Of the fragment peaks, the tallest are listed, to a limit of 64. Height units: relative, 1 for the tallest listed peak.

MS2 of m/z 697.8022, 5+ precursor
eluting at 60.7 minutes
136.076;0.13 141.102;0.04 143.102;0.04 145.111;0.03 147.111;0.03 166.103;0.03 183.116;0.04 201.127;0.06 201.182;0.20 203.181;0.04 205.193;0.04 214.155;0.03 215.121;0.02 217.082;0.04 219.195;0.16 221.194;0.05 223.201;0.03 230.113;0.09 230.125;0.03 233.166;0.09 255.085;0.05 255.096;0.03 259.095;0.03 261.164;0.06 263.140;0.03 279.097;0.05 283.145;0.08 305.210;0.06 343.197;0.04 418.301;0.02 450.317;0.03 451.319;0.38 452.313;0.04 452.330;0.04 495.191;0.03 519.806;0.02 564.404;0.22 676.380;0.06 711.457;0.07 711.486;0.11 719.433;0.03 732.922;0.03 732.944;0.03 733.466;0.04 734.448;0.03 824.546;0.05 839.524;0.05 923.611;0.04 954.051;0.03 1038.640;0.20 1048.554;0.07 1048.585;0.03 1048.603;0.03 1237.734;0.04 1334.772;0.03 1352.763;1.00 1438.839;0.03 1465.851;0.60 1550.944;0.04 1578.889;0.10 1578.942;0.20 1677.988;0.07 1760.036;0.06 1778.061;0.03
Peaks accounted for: 136.08 [imm(Y)] | 217.08 [int. DT] | 230.11 [int. TQ] | 279.10 [int. YD] | 305.21 [tag ion] | 343.20 [int. TQL] | 451.32 [y1] | 564.40 [y2] | 711.46 [y3] | 824.55 [b2] | 923.61 [b3] | 954.05 [b13(2+)] | 1038.64 [b4] | 1237.73 [b7] | 1334.77 [b8-18] | 1352.76 [b8] | 1465.85 [b9] | 1550.94 [a10] | 1578.89 [y10] | 1578.94 [b10] | 1677.99 [b11]
Proposed peptide: (+304.21)-SK(+304.21)VDAGADLIVTQLFYDTDIFLK(+304.21)
Reliability: very strong, 99%
Elemental formula: C140[13C]21H258N35[15N]3O46 | Theoretical neutral mass: 3483.9633 Da | Mass error: +3.2 ppm | Matched intensity: 63% | Residues the ladder does not order: S1-K2, A5-A7, T12-Q13, L14-I20

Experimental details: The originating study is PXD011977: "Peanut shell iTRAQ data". The sample comes from Arachis hypogaea. Sample details: run type: fraction series; material: shell; extract: high-pH reversed-phase peptide fraction; itraq channels: mixed treatment conditions. The proteins had been digested by trypsin. For these measurements the instrument was TripleTOF 5600.